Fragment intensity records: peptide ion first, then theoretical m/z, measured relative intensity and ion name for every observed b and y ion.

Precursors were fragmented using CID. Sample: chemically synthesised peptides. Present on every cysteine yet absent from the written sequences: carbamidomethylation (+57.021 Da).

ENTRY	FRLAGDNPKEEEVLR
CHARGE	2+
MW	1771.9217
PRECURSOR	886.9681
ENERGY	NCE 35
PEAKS
288.203 Th / 1 [y2]
304.177 Th / 4 [b2]
387.271 Th / 5 [y3]
488.298 Th / 2 [b4]
516.314 Th / 10 [y4]
545.319 Th / 2 [b5]
564.793 Th / 1 [b10++]
643.323 Th / 4 [y11++]
645.357 Th / 14 [y5]
660.346 Th / 100 [b6]
678.841 Th / 2 [y12++]
735.383 Th / 3 [y13++]
743.370 Th / 1 [b13++]
774.399 Th / 18 [y6]
799.912 Th / 2 [b14++]
813.434 Th / 3 [y14++]
871.442 Th / 2 [b8]
902.494 Th / 3 [y7]
999.547 Th / 23 [y8]
1113.590 Th / 98 [y9]
1128.580 Th / 10 [b10]
1228.617 Th / 3 [y10]
1257.622 Th / 8 [b11]
1285.638 Th / 4 [y11]
1356.675 Th / 5 [y12]
1386.665 Th / 8 [b12]
1469.759 Th / 9 [y13]
1485.733 Th / 2 [b13]
1598.817 Th / 7 [b14]

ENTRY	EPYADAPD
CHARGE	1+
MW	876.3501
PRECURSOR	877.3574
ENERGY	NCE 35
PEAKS
302.135 Th / 6 [y3]
461.203 Th / 3 [b4]
488.199 Th / 3 [y5]
576.230 Th / 6 [b5]
647.267 Th / 100 [b6]
651.262 Th / 4 [y6]
744.320 Th / 14 [b7]
748.315 Th / 1 [y7]

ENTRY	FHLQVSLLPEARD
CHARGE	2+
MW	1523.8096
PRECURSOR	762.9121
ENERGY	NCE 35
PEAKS
285.135 Th / 15 [b2]
290.146 Th / 2 [y2]
361.183 Th / 11 [y3]
398.219 Th / 15 [b3]
407.227 Th / 2 [y7++]
413.235 Th / 8 [b7++]
469.777 Th / 5 [b8++]
490.226 Th / 2 [y4]
500.277 Th / 10 [y9++]
518.303 Th / 2 [b9++]
526.277 Th / 11 [b4]
564.306 Th / 2 [y10++]
582.824 Th / 5 [b10++]
587.278 Th / 56 [y5]
618.343 Th / 24 [b11++]
620.848 Th / 2 [y11++]
625.346 Th / 26 [b5]
689.378 Th / 11 [y12++]
696.393 Th / 100 [b12++]
700.362 Th / 23 [y6]
712.378 Th / 19 [b6]
813.446 Th / 10 [y7]
825.462 Th / 11 [b7]
900.479 Th / 38 [y8]
938.546 Th / 47 [b8]
999.547 Th / 18 [y9]
1035.599 Th / 3 [b9]
1127.605 Th / 24 [y10]
1164.641 Th / 4 [b10]
1235.678 Th / 2 [b11]
1240.690 Th / 26 [y11]

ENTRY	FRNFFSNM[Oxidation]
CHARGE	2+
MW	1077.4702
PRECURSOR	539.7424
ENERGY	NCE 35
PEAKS
166.053 Th / 15 [y1]
280.096 Th / 17 [y2]
304.177 Th / 11 [b2]
356.682 Th / 2 [b5++]
367.128 Th / 49 [y3]
400.198 Th / 2 [b6++]
418.220 Th / 5 [b3]
457.219 Th / 17 [b7++]
466.208 Th / 3 [y7++]
514.197 Th / 36 [y4]
565.288 Th / 32 [b4]
661.265 Th / 4 [y5]
712.357 Th / 100 [b5]
775.308 Th / 10 [y6]
799.389 Th / 32 [b6]
913.432 Th / 39 [b7]

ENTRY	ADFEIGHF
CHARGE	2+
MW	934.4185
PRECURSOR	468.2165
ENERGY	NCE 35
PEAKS
166.086 Th / 44 [y1]
187.071 Th / 33 [b2]
237.129 Th / 2 [y4++]
301.650 Th / 3 [y5++]
303.145 Th / 29 [y2]
334.140 Th / 24 [b3]
360.167 Th / 100 [y3]
375.184 Th / 76 [y6++]
385.677 Th / 32 [b7++]
432.698 Th / 15 [y7++]
463.182 Th / 3 [b4]
473.251 Th / 38 [y4]
576.266 Th / 52 [b5]
602.293 Th / 56 [y5]
633.288 Th / 4 [b6]
749.362 Th / 99 [y6]
770.347 Th / 34 [b7]
864.389 Th / 5 [y7]

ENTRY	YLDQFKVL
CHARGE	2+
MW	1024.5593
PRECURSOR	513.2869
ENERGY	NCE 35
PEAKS
231.170 Th / 17 [y2]
277.155 Th / 34 [b2]
359.265 Th / 9 [y3]
375.213 Th / 3 [y6++]
392.182 Th / 15 [b3]
398.205 Th / 5 [b6++]
431.755 Th / 2 [y7++]
447.740 Th / 34 [b7++]
506.334 Th / 13 [y4]
520.240 Th / 3 [b4]
634.392 Th / 13 [y5]
667.309 Th / 16 [b5]
749.419 Th / 100 [y6]
795.404 Th / 32 [b6]
862.503 Th / 5 [y7]
894.472 Th / 61 [b7]

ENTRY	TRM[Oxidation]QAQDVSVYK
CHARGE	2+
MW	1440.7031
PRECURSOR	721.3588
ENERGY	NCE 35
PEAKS
310.176 Th / 42 [y2]
496.277 Th / 25 [y4]
595.345 Th / 100 [y5]
847.373 Th / 83 [b7]
946.441 Th / 25 [b8]
1033.473 Th / 8 [b9]
1132.542 Th / 67 [b10]
1295.605 Th / 25 [b11]

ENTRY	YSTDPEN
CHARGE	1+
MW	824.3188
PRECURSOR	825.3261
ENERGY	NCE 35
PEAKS
359.156 Th / 100 [y3]
467.177 Th / 13 [b4]
474.183 Th / 11 [y4]
564.230 Th / 4 [b5]
575.231 Th / 16 [y5]
662.263 Th / 3 [y6]
693.273 Th / 62 [b6]

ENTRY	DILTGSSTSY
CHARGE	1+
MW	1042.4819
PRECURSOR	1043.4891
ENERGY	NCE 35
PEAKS
342.202 Th / 3 [b3]
443.250 Th / 7 [b4]
457.193 Th / 3 [y4]
500.271 Th / 5 [b5]
544.225 Th / 5 [y5]
587.304 Th / 49 [b6]
601.246 Th / 27 [y6]
674.336 Th / 31 [b7]
702.294 Th / 100 [y7]
775.383 Th / 46 [b8]
815.378 Th / 86 [y8]
862.415 Th / 88 [b9]

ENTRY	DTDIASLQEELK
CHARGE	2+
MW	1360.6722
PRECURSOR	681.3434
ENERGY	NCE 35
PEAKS
217.082 Th / 3 [b2]
260.197 Th / 4 [y2]
332.109 Th / 26 [b3]
389.239 Th / 5 [y3]
445.193 Th / 27 [b4]
516.230 Th / 38 [b5]
518.282 Th / 18 [y4]
573.306 Th / 6 [y10++]
603.262 Th / 11 [b6]
646.341 Th / 27 [y5]
716.346 Th / 11 [b7]
759.425 Th / 16 [y6]
844.405 Th / 8 [b8]
846.457 Th / 75 [y7]
917.494 Th / 100 [y8]
973.447 Th / 5 [b9]
1030.578 Th / 8 [y9]
1102.490 Th / 6 [b10]
1145.605 Th / 7 [y10]
1215.574 Th / 12 [b11]

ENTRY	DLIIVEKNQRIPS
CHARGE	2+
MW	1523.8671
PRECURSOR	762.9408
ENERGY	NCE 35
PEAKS
229.118 Th / 19 [b2]
316.187 Th / 3 [y3]
342.202 Th / 72 [b3]
357.698 Th / 2 [y6++]
421.746 Th / 3 [y7++]
455.286 Th / 42 [b4]
472.288 Th / 15 [y4]
486.267 Th / 3 [y8++]
527.301 Th / 4 [b9++]
535.801 Th / 15 [y9++]
554.355 Th / 23 [b5]
592.343 Th / 41 [y10++]
600.346 Th / 17 [y5]
605.351 Th / 86 [b10++]
648.885 Th / 28 [y11++]
661.893 Th / 100 [b11++]
683.397 Th / 18 [b6]
705.427 Th / 32 [y12++]
710.420 Th / 25 [b12++]
714.389 Th / 79 [y6]
811.492 Th / 3 [b7]
842.484 Th / 54 [y7]
925.535 Th / 9 [b8]
971.527 Th / 76 [y8]
1053.594 Th / 11 [b9]
1070.595 Th / 68 [y9]
1183.679 Th / 28 [y10]
1209.695 Th / 9 [b10]
1296.763 Th / 1 [y11]
1322.779 Th / 38 [b11]